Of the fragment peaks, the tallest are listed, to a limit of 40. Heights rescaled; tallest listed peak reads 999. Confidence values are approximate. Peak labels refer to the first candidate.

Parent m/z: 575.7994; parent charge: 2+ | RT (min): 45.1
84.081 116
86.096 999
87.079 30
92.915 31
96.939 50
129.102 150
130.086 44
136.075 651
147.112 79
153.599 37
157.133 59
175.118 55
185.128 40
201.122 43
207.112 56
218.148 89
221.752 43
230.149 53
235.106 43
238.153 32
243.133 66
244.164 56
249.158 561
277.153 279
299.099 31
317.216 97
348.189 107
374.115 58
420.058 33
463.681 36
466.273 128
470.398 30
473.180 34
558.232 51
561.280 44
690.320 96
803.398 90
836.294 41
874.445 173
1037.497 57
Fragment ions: 147.112: y1, 218.148: y2, 317.216: y3, 561.280: y5, 690.320: y6, 803.398: y7, 874.445: y8, 1037.497: y9, 277.153: b2, 348.189: b3, 129.102: y1-H2O, 130.086: y1-NH3, 201.122: y2-NH3, 249.158: a2, 157.133: internal-AL-CO, 185.128: internal-AL, 207.112: internal-YA-CO, 235.106: internal-YA, 243.133: internal-LE, 374.115: internal-EED, 84.081: imm(K-NH3), 86.096: imm(L/I), 136.075: imm(Y)
Call: IYALEEDVAK, 99%
Share of listed intensity explained: 84%
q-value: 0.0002
Source protein: Plastocyanin-like domain-containing protein (NITMOv2_3660, A0A0K2GHG0)
Protein positions: 1267-1276
Taxon: Nitrospira moscoviensis

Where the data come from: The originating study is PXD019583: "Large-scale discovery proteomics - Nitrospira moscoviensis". Organism: Nitrospira moscoviensis. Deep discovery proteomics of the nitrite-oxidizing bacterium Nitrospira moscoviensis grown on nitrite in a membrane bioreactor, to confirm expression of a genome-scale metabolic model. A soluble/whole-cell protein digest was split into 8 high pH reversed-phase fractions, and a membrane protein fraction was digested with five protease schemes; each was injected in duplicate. Cleavage enzyme: trypsin. These spectra were measured on Q Exactive.